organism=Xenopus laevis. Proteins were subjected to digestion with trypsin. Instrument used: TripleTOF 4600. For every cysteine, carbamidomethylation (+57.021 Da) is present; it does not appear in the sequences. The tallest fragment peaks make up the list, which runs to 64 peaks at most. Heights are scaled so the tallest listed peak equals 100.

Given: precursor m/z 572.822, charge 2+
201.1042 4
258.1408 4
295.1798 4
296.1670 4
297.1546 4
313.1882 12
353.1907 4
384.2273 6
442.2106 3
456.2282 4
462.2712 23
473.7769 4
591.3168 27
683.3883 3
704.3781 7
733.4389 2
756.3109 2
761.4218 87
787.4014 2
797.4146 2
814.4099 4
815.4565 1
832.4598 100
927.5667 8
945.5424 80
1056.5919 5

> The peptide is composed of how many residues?
11 residues.

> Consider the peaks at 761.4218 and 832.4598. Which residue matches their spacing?
The residue mass of alanine (A) is 71.0371, which matches the gap of 71.0380.

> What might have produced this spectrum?
AQIAGLESSLR
Probability correct: 0.99
Lower-ranked matches: none found

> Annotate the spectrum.
* 462.2712 = y4+
* 591.3168 = y5+
* 761.4218 = y7+
* 832.4598 = y8+
* 945.5424 = y9+
* 313.1882 = b3+
* 384.2273 = b4+
* 295.1798 = b3-H2O+

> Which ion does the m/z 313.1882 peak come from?
Ion b3+ is the peak at m/z 313.1882: the first 3 residues (AQI), charge 1+.